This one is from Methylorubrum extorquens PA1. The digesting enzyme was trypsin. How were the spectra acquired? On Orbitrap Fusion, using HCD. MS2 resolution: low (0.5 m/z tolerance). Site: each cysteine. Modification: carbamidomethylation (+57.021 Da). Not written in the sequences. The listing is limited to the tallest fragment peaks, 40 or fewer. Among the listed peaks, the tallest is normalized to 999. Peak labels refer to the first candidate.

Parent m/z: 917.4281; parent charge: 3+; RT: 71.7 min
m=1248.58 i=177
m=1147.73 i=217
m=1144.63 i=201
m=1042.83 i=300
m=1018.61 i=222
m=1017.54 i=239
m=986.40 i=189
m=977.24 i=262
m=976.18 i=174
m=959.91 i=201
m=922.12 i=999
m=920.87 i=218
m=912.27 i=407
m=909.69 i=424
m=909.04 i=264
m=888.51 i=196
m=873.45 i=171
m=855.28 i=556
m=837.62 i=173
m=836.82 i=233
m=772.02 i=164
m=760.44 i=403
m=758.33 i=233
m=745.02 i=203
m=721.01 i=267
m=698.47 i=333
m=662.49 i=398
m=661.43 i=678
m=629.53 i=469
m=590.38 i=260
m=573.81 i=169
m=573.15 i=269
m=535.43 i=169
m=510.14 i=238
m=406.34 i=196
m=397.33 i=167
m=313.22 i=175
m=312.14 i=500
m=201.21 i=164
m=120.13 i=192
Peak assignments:
312.14 → y2 +HR
590.38 → y4 +YD
661.43 → y5 +A
760.44 → y6 +V
888.51 → y8 +GA
1017.54 → y9 +E
573.81 → y10++ +E
510.14 → b5
1144.63 → b10
629.53 → b11++ +L
873.45 → a8
573.15 → b10++ or y4-NH3
120.13 → F immonium
Proposed sequence: TSPHSLYDQDLVTFEEGAVAYDHR - 0.90
Molecular formula: C121H176N32O42; Error: +0.2 ppm; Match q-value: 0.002; Protein's organism: Methylorubrum extorquens; Precursor neutral mass: 2749.262 Da